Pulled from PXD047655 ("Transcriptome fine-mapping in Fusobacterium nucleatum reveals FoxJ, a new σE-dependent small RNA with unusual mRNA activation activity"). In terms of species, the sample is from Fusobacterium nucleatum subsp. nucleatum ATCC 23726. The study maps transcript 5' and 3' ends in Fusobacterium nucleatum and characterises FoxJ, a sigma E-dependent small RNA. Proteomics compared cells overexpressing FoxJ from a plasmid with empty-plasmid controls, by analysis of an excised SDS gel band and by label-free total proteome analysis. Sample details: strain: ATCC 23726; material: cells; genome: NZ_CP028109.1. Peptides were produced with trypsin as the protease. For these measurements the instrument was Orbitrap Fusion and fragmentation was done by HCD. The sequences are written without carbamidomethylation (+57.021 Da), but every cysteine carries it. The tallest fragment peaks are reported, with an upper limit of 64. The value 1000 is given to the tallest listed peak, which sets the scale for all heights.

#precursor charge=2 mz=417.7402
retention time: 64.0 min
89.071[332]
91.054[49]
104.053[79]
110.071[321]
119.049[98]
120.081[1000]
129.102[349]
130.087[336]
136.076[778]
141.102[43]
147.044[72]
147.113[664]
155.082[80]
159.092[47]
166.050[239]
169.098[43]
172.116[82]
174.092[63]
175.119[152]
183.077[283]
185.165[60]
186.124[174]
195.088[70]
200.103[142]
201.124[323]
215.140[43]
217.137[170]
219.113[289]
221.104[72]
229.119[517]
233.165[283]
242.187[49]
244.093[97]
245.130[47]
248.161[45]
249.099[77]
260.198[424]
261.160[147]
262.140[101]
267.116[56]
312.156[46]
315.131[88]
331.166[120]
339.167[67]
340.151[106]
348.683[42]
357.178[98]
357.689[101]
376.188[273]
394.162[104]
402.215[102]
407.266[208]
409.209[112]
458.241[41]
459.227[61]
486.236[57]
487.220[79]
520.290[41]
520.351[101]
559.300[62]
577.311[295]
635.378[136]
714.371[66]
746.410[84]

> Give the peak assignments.
147.11 is y1 +K; 260.20 is y2 +I; 407.27 is y3 +F; 520.35 is y4 +L; 635.38 is y5 +D; 200.10 is b2 +AQ; 315.13 is b3 +D; 129.10 is y1-H2O; 130.09 is y1-NH3; 242.19 is y2-H2O; 746.41 is y6-NH3; 183.08 is b2-NH3; 357.18 is internal QDL; 376.19 is internal DLF; 120.08 is immonium F

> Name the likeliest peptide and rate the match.
AQDLFIK
Est. probability: 99%

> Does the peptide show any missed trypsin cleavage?
None were missed.

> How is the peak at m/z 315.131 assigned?
Peak m/z 315.131 -> b3: the first 3 residues (AQD), charge 1+.